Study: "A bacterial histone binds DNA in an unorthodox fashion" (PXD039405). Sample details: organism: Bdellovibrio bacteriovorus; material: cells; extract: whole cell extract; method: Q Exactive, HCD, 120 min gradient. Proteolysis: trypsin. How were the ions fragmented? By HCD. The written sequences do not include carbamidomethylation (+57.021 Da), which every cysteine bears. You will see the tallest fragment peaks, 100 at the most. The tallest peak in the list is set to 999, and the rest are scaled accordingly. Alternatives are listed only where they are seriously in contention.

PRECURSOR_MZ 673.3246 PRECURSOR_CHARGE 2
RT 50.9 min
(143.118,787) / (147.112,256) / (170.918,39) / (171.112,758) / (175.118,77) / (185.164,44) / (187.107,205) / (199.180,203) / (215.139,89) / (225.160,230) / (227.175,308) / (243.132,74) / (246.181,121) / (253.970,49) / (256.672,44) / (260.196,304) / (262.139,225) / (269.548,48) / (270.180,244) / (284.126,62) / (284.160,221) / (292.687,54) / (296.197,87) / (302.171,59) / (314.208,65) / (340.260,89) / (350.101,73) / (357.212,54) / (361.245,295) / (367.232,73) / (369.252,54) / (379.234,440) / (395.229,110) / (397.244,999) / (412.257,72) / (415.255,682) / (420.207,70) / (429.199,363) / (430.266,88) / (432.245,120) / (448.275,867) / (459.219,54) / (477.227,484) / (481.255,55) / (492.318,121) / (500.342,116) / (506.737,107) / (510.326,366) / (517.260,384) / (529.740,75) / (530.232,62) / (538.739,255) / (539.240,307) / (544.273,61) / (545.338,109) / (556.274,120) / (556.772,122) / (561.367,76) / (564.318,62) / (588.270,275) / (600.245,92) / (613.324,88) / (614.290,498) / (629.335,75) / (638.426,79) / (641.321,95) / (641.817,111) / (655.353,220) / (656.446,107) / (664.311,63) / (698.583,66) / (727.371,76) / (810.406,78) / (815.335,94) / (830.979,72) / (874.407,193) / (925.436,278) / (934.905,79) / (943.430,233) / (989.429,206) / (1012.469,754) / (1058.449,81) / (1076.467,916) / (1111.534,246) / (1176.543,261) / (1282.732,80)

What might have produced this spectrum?
#1 GLVSDM[Oxidation]IHGGTKD - confident

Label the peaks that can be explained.
a(2): 143.12
b(2): 171.11
y(2): 262.14
b(3): 270.18
internal SDM[Oxidation]: 350.10
b(4): 357.21
y(4): 420.21
y(5)-H2O: 459.22
y(5): 477.23
y(10)-CH4SO++: 506.74
y(10)++: 538.74
y(10)++ 13C: 539.24
y(11)-CH4SO++: 556.27
y(11)-CH4SO++ 13C: 556.77
y(11)++: 588.27
y(6): 614.29
prec-CH4SO++: 641.32
prec-CH4SO++ 13C: 641.82
prec-H2O++: 664.31
y(7): 727.37
y(8)-CH4SO: 810.41
y(8): 874.41
y(9)-CH4SO: 925.44
y(9): 989.43
y(10)-CH4SO: 1012.47
y(10)-H2O: 1058.45
y(10): 1076.47
y(11)-CH4SO: 1111.53

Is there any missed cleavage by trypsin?
The sequence shows 1: after K12.

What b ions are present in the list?
b2, b3 and b4.

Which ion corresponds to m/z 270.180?
The peak at m/z 270.180 comes from b(3), that is, the first 3 residues (GLV), charge 1+.